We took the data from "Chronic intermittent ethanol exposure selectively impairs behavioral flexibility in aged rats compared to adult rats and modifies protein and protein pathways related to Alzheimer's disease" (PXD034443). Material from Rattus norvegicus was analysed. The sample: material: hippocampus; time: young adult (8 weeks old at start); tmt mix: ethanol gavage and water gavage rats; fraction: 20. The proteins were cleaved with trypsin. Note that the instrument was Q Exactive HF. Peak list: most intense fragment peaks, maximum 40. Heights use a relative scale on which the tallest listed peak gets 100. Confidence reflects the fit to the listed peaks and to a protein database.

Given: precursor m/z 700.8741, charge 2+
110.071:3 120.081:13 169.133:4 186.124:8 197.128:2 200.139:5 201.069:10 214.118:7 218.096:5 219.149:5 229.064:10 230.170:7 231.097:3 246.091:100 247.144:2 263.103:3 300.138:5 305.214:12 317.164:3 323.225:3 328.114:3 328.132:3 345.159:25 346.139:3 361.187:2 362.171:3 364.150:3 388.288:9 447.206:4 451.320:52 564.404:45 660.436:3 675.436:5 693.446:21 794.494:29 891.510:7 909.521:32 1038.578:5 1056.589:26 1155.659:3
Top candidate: MNVFDTELK(tmtpro)
P(correct): 0.99
PTMs: a TMTpro tag on K9; Molecular formula: C56[13C]7H102N12[15N]2O19S; Calculated monoisotopic mass: 1399.7342 Da; Bond coverage: 7 of 8; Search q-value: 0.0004; Neutral mass: 1399.734 Da; Order not shown by the fragments: M1-N2
Explained peaks: 120.081 F immonium | 186.124 internal NV-CO | 214.118 internal NV | 218.096 a2 | 219.149 internal VF-CO | 229.064 b2-NH3 | 231.097 internal TE | 246.091 b2 | 247.144 internal VF | 263.103 internal FD | 305.214 tag ion | 317.164 a3 | 328.132 b3-NH3 | 345.159 b3 | 346.139 internal FDT-H2O | 361.187 internal NVF | 362.171 internal VFD | 364.150 internal FDT | 451.320 y1 | 564.404 y2 | 675.436 y3-H2O | 693.446 y3 | 794.494 y4 | 891.510 y5-H2O | 909.521 y5 | 1038.578 y6-H2O | 1056.589 y6 | 1155.659 y7